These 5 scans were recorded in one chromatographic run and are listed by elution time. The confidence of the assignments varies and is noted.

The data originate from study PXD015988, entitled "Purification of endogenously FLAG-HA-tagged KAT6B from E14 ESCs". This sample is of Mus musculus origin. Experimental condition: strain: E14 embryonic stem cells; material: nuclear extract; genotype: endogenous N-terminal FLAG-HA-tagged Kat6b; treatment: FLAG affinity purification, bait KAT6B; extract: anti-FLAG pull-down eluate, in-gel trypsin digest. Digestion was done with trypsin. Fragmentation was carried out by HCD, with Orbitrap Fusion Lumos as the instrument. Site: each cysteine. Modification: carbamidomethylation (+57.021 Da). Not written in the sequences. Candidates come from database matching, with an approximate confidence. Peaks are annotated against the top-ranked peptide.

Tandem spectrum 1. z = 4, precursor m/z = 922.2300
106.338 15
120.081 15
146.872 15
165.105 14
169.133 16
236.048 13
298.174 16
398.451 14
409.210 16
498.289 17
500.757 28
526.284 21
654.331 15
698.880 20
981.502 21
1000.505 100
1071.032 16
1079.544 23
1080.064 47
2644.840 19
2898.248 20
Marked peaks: 1000.505 is y(8), 500.757 is y(8)²⁺, 981.502 is b(17)²⁺, 1079.544 is b(19)²⁺, 1071.032 is b(19)-NH3²⁺, 298.174 is int. PLS, 526.284 is int. PLSEV, 120.081 is F immonium
Top hit: KTLEQLQEKDTGNIFSEPVPLSEVPDYLDHIK at M+3
Posterior probability: 60%

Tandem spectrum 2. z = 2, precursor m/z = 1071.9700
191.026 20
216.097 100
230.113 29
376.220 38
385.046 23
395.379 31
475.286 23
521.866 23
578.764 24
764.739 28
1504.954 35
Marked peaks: 376.220 is y(3), 475.286 is y(4), 216.097 is b(2), 230.113 is int. TQ
Top hit: TNYSMDSLCSWYSAVTQK at M+2
Posterior probability: 60%

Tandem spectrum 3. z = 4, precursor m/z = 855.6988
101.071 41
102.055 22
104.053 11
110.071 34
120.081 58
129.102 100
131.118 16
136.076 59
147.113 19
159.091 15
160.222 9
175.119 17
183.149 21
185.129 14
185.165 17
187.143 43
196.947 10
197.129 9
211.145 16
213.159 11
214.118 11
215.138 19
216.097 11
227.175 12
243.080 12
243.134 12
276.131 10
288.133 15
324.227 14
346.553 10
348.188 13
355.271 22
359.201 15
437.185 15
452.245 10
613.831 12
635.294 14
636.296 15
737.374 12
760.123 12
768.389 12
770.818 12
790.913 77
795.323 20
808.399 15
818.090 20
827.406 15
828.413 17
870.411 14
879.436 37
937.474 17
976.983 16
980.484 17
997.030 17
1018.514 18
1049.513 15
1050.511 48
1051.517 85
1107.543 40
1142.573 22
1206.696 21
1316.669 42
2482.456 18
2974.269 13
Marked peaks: 147.113 is y(1), 348.188 is y(4), 635.294 is y(7), 795.323 is y(8), 1316.669 is y(13), 827.406 is y(16)²⁺, 976.983 is y(19)²⁺, 1050.511 is y(20)²⁺, 1142.573 is y(22)²⁺, 355.271 is b(3), 1206.696 is b(11), 129.102 is y(1)-H2O, 324.227 is int. LPI, 101.071 is Q immonium, 102.055 is E immonium, 104.053 is M immonium, 110.071 is H immonium, 636.296 is y(7) M+1
Top hit: LKLPILAEEQAIM[Oxidation]EAVAEHPIVIVCGETGSGK at M+1
Posterior probability: 85%
Next best: LKLPILAEEQ[Deamidated]AIM[Oxidation]EAVAEHPIVIVCGETGSGK (confidence 5%)

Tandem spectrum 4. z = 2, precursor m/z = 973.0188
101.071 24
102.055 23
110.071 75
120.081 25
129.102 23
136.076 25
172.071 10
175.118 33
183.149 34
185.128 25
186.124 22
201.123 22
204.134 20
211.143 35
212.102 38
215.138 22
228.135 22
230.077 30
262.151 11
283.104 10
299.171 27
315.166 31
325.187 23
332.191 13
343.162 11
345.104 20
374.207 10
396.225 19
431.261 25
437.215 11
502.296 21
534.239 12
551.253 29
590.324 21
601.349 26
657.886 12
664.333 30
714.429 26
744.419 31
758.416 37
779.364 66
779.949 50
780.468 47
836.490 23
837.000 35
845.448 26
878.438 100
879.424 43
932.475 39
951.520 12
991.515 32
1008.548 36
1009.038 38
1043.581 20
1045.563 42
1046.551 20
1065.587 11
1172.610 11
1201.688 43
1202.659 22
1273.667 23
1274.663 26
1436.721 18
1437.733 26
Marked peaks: -
Top hit: unidentified

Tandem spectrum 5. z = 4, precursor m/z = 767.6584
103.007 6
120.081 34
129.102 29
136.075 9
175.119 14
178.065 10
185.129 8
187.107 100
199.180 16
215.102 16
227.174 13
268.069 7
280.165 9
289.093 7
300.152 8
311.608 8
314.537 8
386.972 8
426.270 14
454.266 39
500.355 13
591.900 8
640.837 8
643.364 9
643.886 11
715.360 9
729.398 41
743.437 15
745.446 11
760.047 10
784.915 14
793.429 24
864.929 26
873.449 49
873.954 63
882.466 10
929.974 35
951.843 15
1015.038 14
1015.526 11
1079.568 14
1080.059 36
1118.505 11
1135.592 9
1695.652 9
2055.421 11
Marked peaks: 175.119 is y(1), 500.355 is y(4), 743.437 is y(6), 729.398 is y(13)²⁺, 793.429 is y(14)²⁺, 873.449 is y(15)²⁺, 1015.038 is y(18)²⁺, 1079.568 is y(19)²⁺, 215.102 is b(2), 784.915 is y(14)-NH3²⁺, 864.929 is y(15)-NH3²⁺, 187.107 is a(2), 199.180 is int. LL-CO, 227.174 is int. LL, 289.093 is int. CQ, 300.152 is int. EGL, 454.266 is int. PSLGV, 873.954 is y(15)²⁺ M+1
Top hit: DVPSLGVLQEGLLCQGDSLDKVQDLLVR at M+1
Posterior probability: 90%